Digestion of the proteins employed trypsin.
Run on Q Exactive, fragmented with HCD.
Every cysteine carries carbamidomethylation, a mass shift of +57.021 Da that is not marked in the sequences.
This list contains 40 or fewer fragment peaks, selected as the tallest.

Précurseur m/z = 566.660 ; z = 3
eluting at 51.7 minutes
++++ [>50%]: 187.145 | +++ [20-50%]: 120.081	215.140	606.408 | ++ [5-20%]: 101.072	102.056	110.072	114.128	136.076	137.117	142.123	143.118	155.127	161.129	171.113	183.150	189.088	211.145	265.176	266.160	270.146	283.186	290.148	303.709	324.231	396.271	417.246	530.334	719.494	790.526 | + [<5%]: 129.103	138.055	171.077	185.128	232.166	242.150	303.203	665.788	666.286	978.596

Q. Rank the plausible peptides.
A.
1. TITSVAM[Oxidation]TSALPIIQK[Label:13C(6)15N(2)] - 0.99

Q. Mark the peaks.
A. 155.127 [y1], 283.186 [y2], 396.271 [y3], 606.408 [y5], 303.709 [y5^2], 719.494 [y6], 790.526 [y7], 215.140 [b2], 137.117 [y1-H2O], 265.176 [y2-H2O], 266.160 [y2-NH3], 187.145 [a2], 143.118 [VA-CO internal], 171.077 [TS-H2O internal], 171.113 [VA internal], 183.150 [LP-CO internal], 185.128 [AL internal], 189.088 [TS internal], 211.145 [LP internal], 242.150 [IQ internal], 324.231 [LPI internal], 101.072 [immonium Q]

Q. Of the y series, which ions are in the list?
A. y1, y2, y3, y5, y6 and y7.

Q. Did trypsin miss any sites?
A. It has none.

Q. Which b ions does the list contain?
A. b2.